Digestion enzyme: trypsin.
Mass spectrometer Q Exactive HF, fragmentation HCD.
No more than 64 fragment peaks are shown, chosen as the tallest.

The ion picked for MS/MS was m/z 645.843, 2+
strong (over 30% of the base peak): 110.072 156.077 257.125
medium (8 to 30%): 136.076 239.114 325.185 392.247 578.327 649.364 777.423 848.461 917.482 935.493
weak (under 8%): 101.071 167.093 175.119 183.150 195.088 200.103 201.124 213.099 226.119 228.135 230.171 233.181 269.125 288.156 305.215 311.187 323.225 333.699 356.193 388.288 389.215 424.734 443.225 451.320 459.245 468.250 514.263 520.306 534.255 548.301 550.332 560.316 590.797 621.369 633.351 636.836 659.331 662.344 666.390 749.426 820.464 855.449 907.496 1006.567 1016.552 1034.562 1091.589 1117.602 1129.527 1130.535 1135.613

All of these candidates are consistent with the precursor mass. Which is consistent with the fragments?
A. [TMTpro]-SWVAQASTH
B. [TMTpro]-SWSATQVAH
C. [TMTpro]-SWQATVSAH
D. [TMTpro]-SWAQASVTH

D, i.e. [TMTpro]-SWAQASVTH. b and y ions with a match: 6 for A, 4 for B, 6 for C and 13 for D.

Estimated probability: 99%
Fragment annotation: 156.077 -> y1; 257.125 -> y2; 356.193 -> y3; 443.225 -> y4; 514.263 -> y5; 392.247 -> b1; 578.327 -> b2; 649.364 -> b3; 777.423 -> b4; 848.461 -> b5; 935.493 -> b6; 1034.562 -> b7; 1135.613 -> b8; 239.114 -> y2-H2O; 560.316 -> b2-H2O; 917.482 -> b6-H2O; 1016.552 -> b7-H2O; 1117.602 -> b8-H2O; 550.332 -> a2; 621.369 -> a3; 749.426 -> a4; 820.464 -> a5; 907.496 -> a6; 1006.567 -> a7; 636.836 -> parent-H2O++; 200.103 -> int AQ; 201.124 -> int VT; 288.156 -> int SVT; 101.071 -> imm. Q; 110.072 -> imm. H; 305.215 -> intact tag